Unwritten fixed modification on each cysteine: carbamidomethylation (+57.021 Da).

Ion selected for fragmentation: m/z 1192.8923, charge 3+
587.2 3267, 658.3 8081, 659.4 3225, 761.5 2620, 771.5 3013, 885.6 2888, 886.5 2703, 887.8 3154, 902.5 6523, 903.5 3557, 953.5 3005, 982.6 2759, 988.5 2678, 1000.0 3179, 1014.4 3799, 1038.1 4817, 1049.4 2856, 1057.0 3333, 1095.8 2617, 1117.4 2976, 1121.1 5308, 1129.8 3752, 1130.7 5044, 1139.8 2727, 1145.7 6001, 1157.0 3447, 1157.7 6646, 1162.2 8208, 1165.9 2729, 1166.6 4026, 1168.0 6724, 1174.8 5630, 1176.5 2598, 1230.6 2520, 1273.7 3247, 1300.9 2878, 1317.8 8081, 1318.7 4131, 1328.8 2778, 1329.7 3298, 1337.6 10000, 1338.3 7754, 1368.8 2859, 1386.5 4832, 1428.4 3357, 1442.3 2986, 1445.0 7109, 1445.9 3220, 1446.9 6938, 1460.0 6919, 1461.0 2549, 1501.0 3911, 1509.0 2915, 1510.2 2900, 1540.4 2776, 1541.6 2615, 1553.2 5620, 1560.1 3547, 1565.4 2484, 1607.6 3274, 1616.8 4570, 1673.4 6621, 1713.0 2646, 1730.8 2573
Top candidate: MSDLLQ[Deamidated]DVNQQLDQ[Deamidated]TANTLESTDQDIANQIRG 0.15; MSDLLQDVNQ[Deamidated]QLDQ[Deamidated]TANTLESTDQDIANQIRG 0.10; MSDLLQDVN[Deamidated]QQLDQ[Deamidated]TANTLESTDQDIANQIRG 0.10; MSDLLQDVNQQ[Deamidated]LDQ[Deamidated]TANTLESTDQDIANQIRG 0.10
The site of the modification is ambiguous.
Precursor neutral mass: 3575.655 Da
Ions assigned, taking the likeliest candidate: y6 = 658.3, y6 13C = 659.4, y7 = 771.5, b8-H2O = 885.6, y10 = 1129.8, b20^2 = 1130.7, b10 = 1145.7, y11 = 1230.6, b11 = 1273.7, y12 = 1317.8, y12 13C = 1318.7, y24-H2O^2 = 1328.8, b12-H2O = 1368.8, y26^2 = 1445.0, y13 = 1446.9, b28^2 = 1553.2, y14 = 1560.1, b29^2 = 1616.8, b30^2 = 1673.4

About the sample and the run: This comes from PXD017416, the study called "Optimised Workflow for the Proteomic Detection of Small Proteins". Species of origin: Bacillus subtilis subsp. subtilis str. 168. Sample details: strain: 168 trp+; material: cells (intracellular proteins); extract: Lys-C digest; method: LTQ Orbitrap Elite, CID. Fragmentation: CID. Low-resolution MS/MS; allow 0.5 m/z on fragment masses.